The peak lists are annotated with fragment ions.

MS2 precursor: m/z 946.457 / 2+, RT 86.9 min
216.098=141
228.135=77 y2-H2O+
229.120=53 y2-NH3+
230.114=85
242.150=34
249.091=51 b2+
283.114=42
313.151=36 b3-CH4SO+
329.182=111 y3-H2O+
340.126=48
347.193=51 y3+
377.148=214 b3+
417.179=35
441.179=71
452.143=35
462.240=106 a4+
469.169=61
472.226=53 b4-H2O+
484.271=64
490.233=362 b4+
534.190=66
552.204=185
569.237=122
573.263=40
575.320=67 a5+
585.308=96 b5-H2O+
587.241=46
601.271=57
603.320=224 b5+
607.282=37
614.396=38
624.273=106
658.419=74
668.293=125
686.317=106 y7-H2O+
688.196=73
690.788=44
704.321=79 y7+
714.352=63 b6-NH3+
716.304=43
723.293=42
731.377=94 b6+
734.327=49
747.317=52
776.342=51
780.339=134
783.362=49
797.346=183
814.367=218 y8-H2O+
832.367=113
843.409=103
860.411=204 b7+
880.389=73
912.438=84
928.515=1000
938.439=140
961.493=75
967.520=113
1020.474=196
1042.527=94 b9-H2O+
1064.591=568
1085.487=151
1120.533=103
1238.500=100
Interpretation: TM(+15.99)QLLQETVQGNGETQV [99%]
Elemental formula: C77H130N22O31S
Backbone bonds with an ion: 8 of 16
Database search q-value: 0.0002
Neutral mass: 1890.899 Da

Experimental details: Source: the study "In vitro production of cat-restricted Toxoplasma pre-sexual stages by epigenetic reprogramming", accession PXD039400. The study's record names Homo sapiens and Toxoplasma gondii RH. Conditions of this sample: strain: RH AP2XII-1 mAID / AP2XI-2 mAID; material: infected human foreskin fibroblast cells; genotype: AP2XII-1 and AP2XI-2 conditional double knockdown (auxin-inducible degron); treatment: indole-3-acetic acid (AP2 depletion); time: 48 h; medium: DMEM with 10% fetal bovine serum. The proteins had been digested by trypsin. The measurements were made on Q Exactive HF.